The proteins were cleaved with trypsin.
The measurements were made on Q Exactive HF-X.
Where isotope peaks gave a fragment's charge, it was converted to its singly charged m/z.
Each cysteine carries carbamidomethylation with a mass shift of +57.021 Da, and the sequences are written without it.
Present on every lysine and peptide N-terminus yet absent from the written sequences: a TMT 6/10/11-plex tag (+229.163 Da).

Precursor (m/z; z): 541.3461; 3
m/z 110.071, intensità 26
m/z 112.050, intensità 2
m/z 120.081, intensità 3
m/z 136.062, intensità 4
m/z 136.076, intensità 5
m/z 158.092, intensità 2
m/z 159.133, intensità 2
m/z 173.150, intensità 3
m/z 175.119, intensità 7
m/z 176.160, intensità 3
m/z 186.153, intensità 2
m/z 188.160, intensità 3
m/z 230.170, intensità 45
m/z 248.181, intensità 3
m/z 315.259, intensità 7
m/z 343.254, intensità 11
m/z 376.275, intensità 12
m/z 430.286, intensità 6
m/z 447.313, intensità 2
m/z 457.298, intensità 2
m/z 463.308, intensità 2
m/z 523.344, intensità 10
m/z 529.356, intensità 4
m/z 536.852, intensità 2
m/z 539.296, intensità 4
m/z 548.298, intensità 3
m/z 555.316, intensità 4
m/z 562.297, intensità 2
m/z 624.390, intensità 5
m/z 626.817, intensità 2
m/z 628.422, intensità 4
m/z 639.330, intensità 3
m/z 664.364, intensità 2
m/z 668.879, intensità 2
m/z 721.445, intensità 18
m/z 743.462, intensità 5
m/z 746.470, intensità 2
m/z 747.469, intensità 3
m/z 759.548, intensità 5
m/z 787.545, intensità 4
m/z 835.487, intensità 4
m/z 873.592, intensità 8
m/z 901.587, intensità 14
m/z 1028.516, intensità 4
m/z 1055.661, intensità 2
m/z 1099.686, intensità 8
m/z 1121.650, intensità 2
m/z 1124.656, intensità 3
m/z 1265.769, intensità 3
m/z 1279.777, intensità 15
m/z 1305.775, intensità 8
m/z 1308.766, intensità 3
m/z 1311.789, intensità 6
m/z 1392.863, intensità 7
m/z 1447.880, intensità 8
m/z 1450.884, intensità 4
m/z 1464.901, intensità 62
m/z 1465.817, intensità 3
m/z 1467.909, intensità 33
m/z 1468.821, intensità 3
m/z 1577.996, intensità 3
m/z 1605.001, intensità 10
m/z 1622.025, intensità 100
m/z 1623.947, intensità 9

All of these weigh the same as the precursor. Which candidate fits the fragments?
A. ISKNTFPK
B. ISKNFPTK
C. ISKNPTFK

Which one? C, ISKNPTFK. For the b and y ions, the match counts are 8 for A, 8 for B and 11 for C.

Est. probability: 99%
Assigned peaks: y1 376.28 | y2 523.34 | y3 624.39 | y4 721.45 | y5 835.49 | y7 1279.78 | b1 343.25 | b2 430.29 | b3 787.55 | b4 901.59 | b6 1099.69 | a1 315.26 | a3 759.55 | a4 873.59 | p 1622.03 | F immonium 120.08 | whole tag 230.17